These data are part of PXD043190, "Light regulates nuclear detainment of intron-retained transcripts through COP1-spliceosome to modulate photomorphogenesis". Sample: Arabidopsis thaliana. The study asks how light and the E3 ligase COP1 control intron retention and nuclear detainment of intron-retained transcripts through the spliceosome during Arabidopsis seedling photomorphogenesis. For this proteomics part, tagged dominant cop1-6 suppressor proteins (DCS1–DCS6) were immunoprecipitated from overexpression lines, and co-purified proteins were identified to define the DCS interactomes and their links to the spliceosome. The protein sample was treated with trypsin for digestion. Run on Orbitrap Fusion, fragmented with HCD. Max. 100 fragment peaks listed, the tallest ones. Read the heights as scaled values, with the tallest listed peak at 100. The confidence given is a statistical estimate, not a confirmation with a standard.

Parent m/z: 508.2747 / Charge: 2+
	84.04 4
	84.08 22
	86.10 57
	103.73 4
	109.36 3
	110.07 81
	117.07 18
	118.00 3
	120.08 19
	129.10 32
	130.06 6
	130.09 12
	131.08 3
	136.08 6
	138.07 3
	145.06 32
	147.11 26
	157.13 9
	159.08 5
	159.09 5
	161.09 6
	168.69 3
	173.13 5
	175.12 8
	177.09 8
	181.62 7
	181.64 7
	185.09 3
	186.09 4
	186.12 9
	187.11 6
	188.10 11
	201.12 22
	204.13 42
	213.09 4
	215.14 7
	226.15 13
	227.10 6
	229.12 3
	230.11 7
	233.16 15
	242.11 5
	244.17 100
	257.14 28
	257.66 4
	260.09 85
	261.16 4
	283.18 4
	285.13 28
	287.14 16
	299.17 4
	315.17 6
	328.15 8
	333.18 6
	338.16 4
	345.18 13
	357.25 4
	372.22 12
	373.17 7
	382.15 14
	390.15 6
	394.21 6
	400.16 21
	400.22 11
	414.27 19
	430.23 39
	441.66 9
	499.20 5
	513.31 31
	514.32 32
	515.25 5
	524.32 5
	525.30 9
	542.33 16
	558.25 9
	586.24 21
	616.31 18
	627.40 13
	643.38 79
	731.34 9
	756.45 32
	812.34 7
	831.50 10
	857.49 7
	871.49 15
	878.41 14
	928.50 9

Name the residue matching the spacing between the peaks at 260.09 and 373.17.
The observed gap, 113.08, agrees with the residue mass of leucine or isoleucine (L/I), 113.08.

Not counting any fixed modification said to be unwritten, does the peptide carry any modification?
None.

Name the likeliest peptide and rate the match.
SGDITQGLPK
Estimated confidence: almost certain
Other possibilities: none

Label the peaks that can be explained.
84.04: Q-NH3 immonium, 84.08: K-NH3 immonium, 86.10: L/I immonium, 117.07: a2, 129.10: y1-H2O, 130.09: y1-NH3, 145.06: b2, 147.11: y1, 226.15: y2-H2O, 244.17: y2, 260.09: b3, 287.14: TQG internal, 299.17: QGL internal, 345.18: a4, 357.25: y3, 373.17: b4, 400.22: ITQG internal, 414.27: y4, 525.30: y5-NH3, 542.33: y5, 643.38: y6, 756.45: y7, 871.49: y8, 928.50: y9

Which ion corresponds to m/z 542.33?
The ion at m/z 542.33 is y5, corresponding to the last 5 residues (QGLPK), charge 1+.

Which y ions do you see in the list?
y1, y2, y3, y4, y5, y6, y7, y8 and y9.

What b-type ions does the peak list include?
b2, b3 and b4.